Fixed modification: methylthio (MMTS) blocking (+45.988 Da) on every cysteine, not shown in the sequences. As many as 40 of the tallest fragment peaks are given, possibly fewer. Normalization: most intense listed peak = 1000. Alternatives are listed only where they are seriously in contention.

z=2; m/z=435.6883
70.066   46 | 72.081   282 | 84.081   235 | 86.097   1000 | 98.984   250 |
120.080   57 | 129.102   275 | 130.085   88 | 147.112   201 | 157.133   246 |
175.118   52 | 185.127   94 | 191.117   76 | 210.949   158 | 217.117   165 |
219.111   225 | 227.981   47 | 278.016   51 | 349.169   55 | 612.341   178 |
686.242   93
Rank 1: LATCSSDK
Posterior probability: 85%
PTMs: only the fixed ones; Chemical formula: C33H59N9O14S2; Intensity explained: 59%; Protein's organism: Saccharomyces cerevisiae; Measured neutral mass: 869.362 Da
Fragment ions:
imm(L/I) 86.097
y1-H2O 129.102
a2 157.133
imm(K-NH3) 84.081
y1 147.112
b2 185.127
y6 686.242
y1-NH3 130.085
y3 349.169

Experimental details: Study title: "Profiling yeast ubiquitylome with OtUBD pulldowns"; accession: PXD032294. The specimen is from Saccharomyces cerevisiae. Recorded for this sample: material: whole cell lysate, affinity pulldown eluate; medium: YPD; time: mid-exponential phase. The peptides result from digestion with trypsin. Acquisition was done on Q Exactive.